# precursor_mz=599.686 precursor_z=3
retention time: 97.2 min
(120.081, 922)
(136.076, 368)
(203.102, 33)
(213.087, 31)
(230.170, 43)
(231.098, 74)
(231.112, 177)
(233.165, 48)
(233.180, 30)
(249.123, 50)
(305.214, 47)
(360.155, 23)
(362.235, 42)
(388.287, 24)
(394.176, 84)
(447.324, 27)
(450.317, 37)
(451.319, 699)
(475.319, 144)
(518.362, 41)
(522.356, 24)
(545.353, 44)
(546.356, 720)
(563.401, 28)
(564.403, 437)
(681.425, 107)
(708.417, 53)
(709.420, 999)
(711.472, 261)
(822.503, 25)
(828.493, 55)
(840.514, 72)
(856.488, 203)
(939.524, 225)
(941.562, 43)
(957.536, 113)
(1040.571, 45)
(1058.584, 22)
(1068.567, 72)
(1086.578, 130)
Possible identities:
1) [+304.2071]-GLAYFTEFLK[+304.2071] - 0.99
Modified residues: a TMTpro tag on the N-terminus and a TMTpro tag on K10; Elemental formula: C75[13C]14H135N13[15N]4O21; Theoretical neutral mass: 1796.0370 Da; Explained intensity: 93%; Bonds covered: 9 of 9; Protein's organism: Rattus norvegicus
Annotation:
m/z 120.081: immonium F
m/z 136.076: immonium Y
m/z 203.102: internal TE-28
m/z 213.087: internal TE-18
m/z 231.098: internal TE
m/z 231.112: internal FT-18
m/z 249.123: internal FT
m/z 305.214: cleaved tag
m/z 362.235: b1
m/z 447.324: a2
m/z 451.319: y1
m/z 475.319: b2
m/z 518.362: a3
m/z 546.356: b3
m/z 564.403: y2
m/z 681.425: a4
m/z 709.420: b4
m/z 711.472: y3
m/z 822.503: y4-18
m/z 828.493: a5
m/z 840.514: y4
m/z 856.488: b5
m/z 939.524: b6-18
m/z 941.562: y5
m/z 957.536: b6
m/z 1058.584: a7
m/z 1068.567: b7-18
m/z 1086.578: b7

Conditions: Derived from Rattus norvegicus. Recorded for this sample: material: hippocampus; time: aged (70 weeks old at start); tmt mix: ethanol gavage and water gavage rats; fraction: 19. The protease here was trypsin. What were the spectra measured on? Q Exactive HF.